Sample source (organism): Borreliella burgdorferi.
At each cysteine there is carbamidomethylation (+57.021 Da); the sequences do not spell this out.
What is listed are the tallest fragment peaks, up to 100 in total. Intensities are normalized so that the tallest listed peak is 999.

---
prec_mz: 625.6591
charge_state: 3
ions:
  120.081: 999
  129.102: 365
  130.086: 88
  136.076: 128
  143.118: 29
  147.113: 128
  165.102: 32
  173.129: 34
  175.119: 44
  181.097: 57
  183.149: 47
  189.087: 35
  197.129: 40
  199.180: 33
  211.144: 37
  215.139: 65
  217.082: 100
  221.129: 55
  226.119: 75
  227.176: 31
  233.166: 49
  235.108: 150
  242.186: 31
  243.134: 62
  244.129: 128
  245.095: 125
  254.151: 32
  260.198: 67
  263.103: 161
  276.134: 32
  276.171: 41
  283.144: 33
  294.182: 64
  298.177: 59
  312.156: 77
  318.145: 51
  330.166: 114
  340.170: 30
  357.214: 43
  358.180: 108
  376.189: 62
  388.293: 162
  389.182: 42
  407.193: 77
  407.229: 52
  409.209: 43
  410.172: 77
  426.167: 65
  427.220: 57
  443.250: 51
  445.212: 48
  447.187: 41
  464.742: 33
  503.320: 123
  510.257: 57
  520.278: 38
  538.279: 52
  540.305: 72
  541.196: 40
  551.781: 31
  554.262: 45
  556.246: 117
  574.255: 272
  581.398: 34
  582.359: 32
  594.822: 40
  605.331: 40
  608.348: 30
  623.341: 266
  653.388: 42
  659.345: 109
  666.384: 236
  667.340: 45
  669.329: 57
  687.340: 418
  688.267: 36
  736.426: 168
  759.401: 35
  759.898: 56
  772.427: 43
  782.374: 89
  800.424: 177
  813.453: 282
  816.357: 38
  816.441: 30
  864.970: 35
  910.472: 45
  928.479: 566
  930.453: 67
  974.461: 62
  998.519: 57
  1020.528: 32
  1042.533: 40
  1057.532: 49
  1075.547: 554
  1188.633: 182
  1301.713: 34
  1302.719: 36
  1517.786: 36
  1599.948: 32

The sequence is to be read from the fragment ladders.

Given a precursor m/z of 625.6591 and a charge of 3+, the neutral mass equals 1873.955 Da.

y ions, from the C-terminus, starting at water plus a proton (19.018):
y1 147.113: +128.095 = K
y2 260.198: +113.085 = L/I
y3 388.293: +128.095 = K
y4 503.320: +115.027 = D
y5 666.384: +163.064 = Y
y6 813.453: +147.069 = F
y7 928.479: +115.026 = D
y8 1075.547: +147.068 = F
y9 1188.633: +113.086 = L/I
y10 1301.713: +113.080 = L/I
y12 1517.786: +216.073 = a gap, perhaps D + T, or E + S
Interval from the last y ion to the full peptide (MH+): 357.18 = a gap that this step does not resolve

The b series is read from the N-terminus and starts from a proton (1.007):
b2 245.095: +244.088 = a gap, perhaps D + E, or M(+15.99) + P
b3 358.180: +113.085 = L/I
b4 445.212: +87.032 = S
b5 574.255: +129.043 = E
b6 687.340: +113.085 = L/I
b7 800.424: +113.084 = L/I

From these steps alone: [244.088]LSELLFDFYDKLK. Each L may be isoleucine.

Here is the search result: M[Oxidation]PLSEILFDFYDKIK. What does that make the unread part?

244.088 Da is M[Oxidation]P, whose residues add up to 244.088.
Total: 1873.954 Da calculated, 1873.955 Da from the precursor.

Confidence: 99%
What each peak is:
| m/z | ion |
|---|---|
| 120.081 | imm. F |
| 129.102 | y1-18 |
| 130.086 | y1-17 |
| 136.076 | imm. Y |
| 147.113 | y1 |
| 181.097 | b2-64 |
| 183.149 | PL-28 internal |
| 189.087 | SE-28 internal |
| 199.180 | IL-28 internal |
| 211.144 | PL internal |
| 215.139 | EI-28 internal |
| 217.082 | SE internal |
| 227.176 | IL internal |
| 235.108 | FD-28 internal |
| 242.186 | y2-18 |
| 243.134 | EI internal |
| 244.129 | DK internal |
| 245.095 | b2 |
| 260.198 | y2 |
| 263.103 | FD internal |
| 294.182 | b3-64 |
| 298.177 | PLS internal |
| 312.156 | LSE-18 internal |
| 330.166 | LSE internal |
| 340.170 | b3-18 |
| 357.214 | DKI internal |
| 358.180 | b3 |
| 376.189 | LFD internal |
| 388.293 | y3 |
| 407.193 | YDK internal |
| 407.229 | y6^2 |
| 410.172 | FDF internal |
| 426.167 | DFY internal |
| 427.220 | PLSE internal |
| 443.250 | LSEI internal |
| 445.212 | b4 |
| 464.742 | y7^2 |
| 503.320 | y4 |
| 510.257 | b5-64 |
| 520.278 | YDKI internal |
| 538.279 | y8^2 |
| 540.305 | PLSEI internal |
| 541.196 | DFYD internal |
| 554.262 | FYDK internal |
| 556.246 | b5-18 |
| 574.255 | b5 |
| 594.822 | y9^2 |
| 623.341 | b6-64 |
| 653.388 | PLSEIL internal |
| 659.345 | a6 |
| 666.384 | y5 |
| 669.329 | b6-18 |
| 687.340 | b6 |
| 736.426 | b7-64 |
| 759.401 | y12^2 |
| 759.898 | y12^2 13C |
| 772.427 | a7 |
| 800.424 | b7 |
| 813.453 | y6 |
| 910.472 | y7-18 |
| 928.479 | y7 |
| 998.519 | b9-64 |
| 1057.532 | y8-18 |
| 1075.547 | y8 |
| 1188.633 | y9 |
| 1301.713 | y10 |
| 1302.719 | y10 13C |
| 1517.786 | y12 |